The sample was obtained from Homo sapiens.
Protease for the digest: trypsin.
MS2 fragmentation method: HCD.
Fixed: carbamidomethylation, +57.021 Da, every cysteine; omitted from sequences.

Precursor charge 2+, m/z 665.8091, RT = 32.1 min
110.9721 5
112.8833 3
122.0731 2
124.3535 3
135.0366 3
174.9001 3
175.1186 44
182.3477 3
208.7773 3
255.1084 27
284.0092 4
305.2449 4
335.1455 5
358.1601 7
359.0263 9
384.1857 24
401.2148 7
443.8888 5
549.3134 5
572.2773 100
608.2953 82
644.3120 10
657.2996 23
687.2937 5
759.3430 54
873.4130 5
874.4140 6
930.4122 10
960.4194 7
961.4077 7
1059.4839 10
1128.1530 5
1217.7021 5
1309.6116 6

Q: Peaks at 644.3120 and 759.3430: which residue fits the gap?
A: A gap of 115.0310 fits aspartate (D), residue mass 115.0269.

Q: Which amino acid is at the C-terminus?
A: Arginine (R).

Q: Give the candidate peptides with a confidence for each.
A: DRVSWDGNPER (99%)

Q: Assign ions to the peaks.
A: y5 at 572.28, y10^2 at 608.30, b6 at 759.34, y1 at 175.12, b2-NH3 at 255.11, y3-NH3 at 384.19, parent-NH3^2 at 657.30, b8 at 930.41, y9 at 1059.48, b5 at 644.31, y8 at 960.42, y3 at 401.21, y6-H2O^2 at 335.15, y6 at 687.29

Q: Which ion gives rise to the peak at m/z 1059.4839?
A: m/z 1059.4839 is due to y9, that is, the last 9 residues (VSWDGNPER), charge 1+.